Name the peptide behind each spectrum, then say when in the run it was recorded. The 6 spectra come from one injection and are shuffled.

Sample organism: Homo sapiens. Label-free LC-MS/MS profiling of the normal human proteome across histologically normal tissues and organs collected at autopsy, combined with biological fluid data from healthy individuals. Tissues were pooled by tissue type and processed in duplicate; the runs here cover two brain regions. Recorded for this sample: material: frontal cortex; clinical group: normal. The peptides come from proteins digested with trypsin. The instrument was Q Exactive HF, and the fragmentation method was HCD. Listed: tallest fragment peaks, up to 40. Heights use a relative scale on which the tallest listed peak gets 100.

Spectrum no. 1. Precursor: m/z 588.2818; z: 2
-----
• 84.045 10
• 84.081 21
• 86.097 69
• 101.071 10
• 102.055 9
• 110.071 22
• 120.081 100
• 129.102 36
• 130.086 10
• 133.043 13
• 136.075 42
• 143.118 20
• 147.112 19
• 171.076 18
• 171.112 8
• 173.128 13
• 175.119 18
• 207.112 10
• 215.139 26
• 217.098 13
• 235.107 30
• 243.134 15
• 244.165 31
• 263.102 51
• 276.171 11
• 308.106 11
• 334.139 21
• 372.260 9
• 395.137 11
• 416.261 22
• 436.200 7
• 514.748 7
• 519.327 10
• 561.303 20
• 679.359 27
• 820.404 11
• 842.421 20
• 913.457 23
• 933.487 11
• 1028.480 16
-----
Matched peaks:
147.112,y1 +K
244.165,y2 +P
372.260,y3 +K
519.327,y4 +F
679.359,y5 +C(cam)
842.421,y6 +Y
913.457,y7 +A
1028.480,y8 +D
514.748,y8^2
263.102,b2 +FD
334.139,b3 +A
129.102,y1-H2O
130.086,y1-NH3
235.107,a2
276.171,int(FK)
308.106,int(C(cam)F)
395.137,int(AYC(cam))
436.200,int(C(cam)FK)
84.081,immonium K-NH3
120.081,immonium F
133.043,immonium C(cam)
136.075,immonium Y
Candidate: FDAYC(cam)FKPK, probability 99%
Recorded at 41.3 min

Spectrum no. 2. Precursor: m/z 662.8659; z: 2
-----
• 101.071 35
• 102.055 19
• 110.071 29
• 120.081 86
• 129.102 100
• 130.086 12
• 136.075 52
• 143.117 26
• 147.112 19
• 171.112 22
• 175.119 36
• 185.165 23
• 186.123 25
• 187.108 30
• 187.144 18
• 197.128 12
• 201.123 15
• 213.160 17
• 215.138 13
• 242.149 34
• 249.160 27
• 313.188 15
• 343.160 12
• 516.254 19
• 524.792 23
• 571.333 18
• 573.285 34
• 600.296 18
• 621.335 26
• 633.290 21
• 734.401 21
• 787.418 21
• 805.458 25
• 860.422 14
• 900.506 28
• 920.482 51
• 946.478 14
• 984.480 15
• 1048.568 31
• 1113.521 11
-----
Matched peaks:
175.119,y1 +R
621.335,y5
805.458,y7 +AI
920.482,y8 +D
1048.568,y9 +K
524.792,y9^2
249.160,a2
102.055,immonium E
120.081,immonium F
136.075,immonium Y
Candidate: YLKDAIGEFIR, probability 99%
Looks chimeric with: AVAALLTIPEAEK, 2+, precursor 663.39. Ions: y1 147.112, b2 171.112, b3 242.149, b4 313.188, y5 573.285, y7 787.418, y8 900.506
Recorded at 65.6 min

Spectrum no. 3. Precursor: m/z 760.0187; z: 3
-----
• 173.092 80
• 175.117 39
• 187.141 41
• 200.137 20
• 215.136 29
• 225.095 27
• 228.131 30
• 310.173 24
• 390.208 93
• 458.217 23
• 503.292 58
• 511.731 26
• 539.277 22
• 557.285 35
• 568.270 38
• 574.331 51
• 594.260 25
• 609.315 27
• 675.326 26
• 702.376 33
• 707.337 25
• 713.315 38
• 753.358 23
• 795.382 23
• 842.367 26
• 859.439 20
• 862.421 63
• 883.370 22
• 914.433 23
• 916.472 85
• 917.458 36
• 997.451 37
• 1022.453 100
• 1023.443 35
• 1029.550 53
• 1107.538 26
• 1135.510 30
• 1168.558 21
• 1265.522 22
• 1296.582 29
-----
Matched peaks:
175.117,y1 +R
390.208,y3 +SQ
503.292,y4 +L
574.331,y5 +A
702.376,y6 +Q
862.421,y7 +C(cam)
1022.453,y8 +C(cam)
511.731,y8^2
1265.522,y10 +DQ
215.136,b2 +TL
458.217,b4 +DQ
557.285,b5 +V
914.433,b8 +LED
1023.443,y17-H2O^2
539.277,b5-H2O
187.141,a2
200.137,int(QV-CO)
228.131,int(QV)
Candidate: TLDQVLEDVDQC(cam)C(cam)QALSQR, probability 99%
Recorded at 83.1 min

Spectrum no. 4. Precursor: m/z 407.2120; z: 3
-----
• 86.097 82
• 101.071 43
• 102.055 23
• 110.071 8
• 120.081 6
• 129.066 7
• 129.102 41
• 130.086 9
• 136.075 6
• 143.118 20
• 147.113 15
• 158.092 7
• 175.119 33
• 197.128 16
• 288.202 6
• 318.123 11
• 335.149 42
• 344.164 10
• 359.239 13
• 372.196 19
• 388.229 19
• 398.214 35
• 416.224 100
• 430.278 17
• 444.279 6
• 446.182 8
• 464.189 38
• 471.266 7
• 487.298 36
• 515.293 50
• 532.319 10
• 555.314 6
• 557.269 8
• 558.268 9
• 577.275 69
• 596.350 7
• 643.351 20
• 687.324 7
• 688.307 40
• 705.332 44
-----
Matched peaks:
175.119,y1 +R
335.149,y2 +C(cam)
464.189,y3 +E
577.275,y4 +L
705.332,y5 +Q
158.092,b3^2 +RGT
416.224,b4 +T
515.293,b5 +V
643.351,b6 +Q
318.123,y2-NH3
446.182,y3-H2O
687.324,y5-H2O
688.307,y5-NH3
344.164,y5-H2O^2
398.214,b4-H2O
388.229,a4
487.298,a5
86.097,immonium L/I
101.071,immonium Q
102.055,immonium E
Candidate: RGTTVQLEC(cam)R, probability 99%
Recorded at 21.2 min

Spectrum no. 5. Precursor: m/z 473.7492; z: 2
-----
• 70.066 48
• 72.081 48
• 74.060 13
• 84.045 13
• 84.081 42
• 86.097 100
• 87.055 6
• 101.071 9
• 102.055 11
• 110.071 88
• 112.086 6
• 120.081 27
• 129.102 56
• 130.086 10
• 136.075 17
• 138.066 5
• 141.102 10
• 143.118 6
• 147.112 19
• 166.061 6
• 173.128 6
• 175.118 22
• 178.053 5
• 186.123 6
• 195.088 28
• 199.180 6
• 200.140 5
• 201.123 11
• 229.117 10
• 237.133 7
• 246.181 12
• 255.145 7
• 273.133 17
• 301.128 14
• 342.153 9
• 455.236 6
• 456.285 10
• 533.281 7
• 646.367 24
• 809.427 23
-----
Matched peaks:
175.118,y1 +R
533.281,y4 +FNP
646.367,y5 +I
809.427,y6 +Y
301.128,b2 +HY
255.145,y2-NH3
273.133,a2
70.066,immonium P
86.097,immonium L/I
87.055,immonium N
110.071,immonium H
112.086,immonium R-NH3
120.081,immonium F
136.075,immonium Y
Candidate: HYIFNPR, probability 98%
Recorded at 32.5 min

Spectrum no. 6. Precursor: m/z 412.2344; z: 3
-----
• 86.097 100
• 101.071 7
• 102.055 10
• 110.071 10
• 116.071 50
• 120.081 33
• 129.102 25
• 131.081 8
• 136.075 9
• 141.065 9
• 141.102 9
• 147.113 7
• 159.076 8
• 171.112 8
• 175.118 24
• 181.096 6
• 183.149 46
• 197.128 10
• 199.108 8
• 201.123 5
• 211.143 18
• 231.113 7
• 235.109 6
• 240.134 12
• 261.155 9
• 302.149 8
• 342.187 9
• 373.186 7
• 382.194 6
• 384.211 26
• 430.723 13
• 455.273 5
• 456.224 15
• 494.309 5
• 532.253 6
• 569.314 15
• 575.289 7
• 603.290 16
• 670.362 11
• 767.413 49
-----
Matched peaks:
175.118,y1 +R
569.314,y5
670.362,y6 +T
767.413,y7 +P
384.211,y7^2
159.076,b2 +GT
141.065,b2-H2O
240.134,b3-H2O
131.081,a2
171.112,int(PT-CO)
181.096,int(PT-H2O)
183.149,int(PL-CO)
197.128,int(VP)
199.108,int(PT)
201.123,int(TV)
211.143,int(PL)
86.097,immonium L/I
110.071,immonium H
Candidate: GTVPLPTISGHR, probability 99%
Recorded at 42.2 min